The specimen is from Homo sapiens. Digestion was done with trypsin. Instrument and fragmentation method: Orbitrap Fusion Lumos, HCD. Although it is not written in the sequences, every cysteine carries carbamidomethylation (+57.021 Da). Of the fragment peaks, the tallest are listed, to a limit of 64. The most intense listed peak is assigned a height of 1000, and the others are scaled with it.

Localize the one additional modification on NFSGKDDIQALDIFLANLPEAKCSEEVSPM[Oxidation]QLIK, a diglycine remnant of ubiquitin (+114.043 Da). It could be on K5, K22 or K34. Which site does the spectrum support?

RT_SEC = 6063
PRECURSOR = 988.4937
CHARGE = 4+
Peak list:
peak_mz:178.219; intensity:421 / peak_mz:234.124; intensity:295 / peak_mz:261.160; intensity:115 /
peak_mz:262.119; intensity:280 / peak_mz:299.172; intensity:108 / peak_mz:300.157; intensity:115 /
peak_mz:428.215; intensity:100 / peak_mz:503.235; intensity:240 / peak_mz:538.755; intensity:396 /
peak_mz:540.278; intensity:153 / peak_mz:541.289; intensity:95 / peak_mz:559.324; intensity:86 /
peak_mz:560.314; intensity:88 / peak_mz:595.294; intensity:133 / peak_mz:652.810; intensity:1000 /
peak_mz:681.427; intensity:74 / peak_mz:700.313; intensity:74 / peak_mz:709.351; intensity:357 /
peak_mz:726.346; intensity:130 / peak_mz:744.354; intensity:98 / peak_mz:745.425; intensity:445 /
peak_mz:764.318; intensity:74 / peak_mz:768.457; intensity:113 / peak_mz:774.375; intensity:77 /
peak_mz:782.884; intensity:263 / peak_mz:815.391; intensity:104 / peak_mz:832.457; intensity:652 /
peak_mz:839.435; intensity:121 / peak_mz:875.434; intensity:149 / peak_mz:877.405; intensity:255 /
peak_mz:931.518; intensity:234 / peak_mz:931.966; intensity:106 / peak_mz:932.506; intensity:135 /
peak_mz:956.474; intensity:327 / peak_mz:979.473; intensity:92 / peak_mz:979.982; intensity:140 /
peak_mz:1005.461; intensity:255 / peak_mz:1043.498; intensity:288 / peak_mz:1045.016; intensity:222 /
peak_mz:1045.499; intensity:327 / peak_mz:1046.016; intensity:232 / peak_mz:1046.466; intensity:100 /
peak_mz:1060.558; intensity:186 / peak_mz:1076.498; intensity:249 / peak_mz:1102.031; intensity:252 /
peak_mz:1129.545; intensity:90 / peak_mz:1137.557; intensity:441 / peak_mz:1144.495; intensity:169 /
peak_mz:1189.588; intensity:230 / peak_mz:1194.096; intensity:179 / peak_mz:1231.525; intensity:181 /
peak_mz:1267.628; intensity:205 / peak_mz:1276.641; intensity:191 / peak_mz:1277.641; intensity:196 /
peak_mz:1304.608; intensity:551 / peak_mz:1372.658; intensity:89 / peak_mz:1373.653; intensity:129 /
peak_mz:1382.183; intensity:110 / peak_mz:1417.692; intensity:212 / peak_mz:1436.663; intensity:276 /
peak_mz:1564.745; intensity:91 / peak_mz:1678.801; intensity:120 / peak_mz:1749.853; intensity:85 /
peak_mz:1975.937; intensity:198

It is on K22, making the peptide NFSGKDDIQALDIFLANLPEAK[GG]CSEEVSPM[Oxidation]QLIK. Localization to K22 is in line with y(6) at 745.425, y(7) at 832.457 and y(12) at 1436.663; localization to K34 is not. When tested against b(12)++ at 652.810, y(19)++ at 1137.557 and b(12) at 1304.608, the placement at K22 holds and the placement at K5 does not.

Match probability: 99%
Ion assignments:
745.425: y(6)
832.457: y(7)
931.518: y(8)
1060.558: y(9)
1276.641: y(11)
1436.663: y(12)
1678.801: y(13)
1749.853: y(14)
875.434: y(14)++
1975.937: y(16)
1045.016: y(17)++
1102.031: y(18)++
1137.557: y(19)++
1194.096: y(20)++
1267.628: y(21)++
262.119: b(2)
764.318: b(7)
877.405: b(8)
1005.461: b(9)
503.235: b(9)++
1076.498: b(10)
538.755: b(10)++
1189.588: b(11)
595.294: b(11)++
1304.608: b(12)
652.810: b(12)++
1417.692: b(13)
709.351: b(13)++
1564.745: b(14)
782.884: b(14)++
839.435: b(15)++
931.966: b(17)++
681.427: y(6)-CH4SO
768.457: y(7)-CH4SO
979.473: y(16)-H2O++
774.375: b(14)-NH3++
979.982: b(18)-NH3++
1372.658: b(24)-H2O++
234.124: a(2)
261.160: int(IF)
299.172: int(LAN)
300.157: int(ALD)
428.215: int(DIQA)
540.278: int(PEAK[GG])
1277.641: y(11) 13C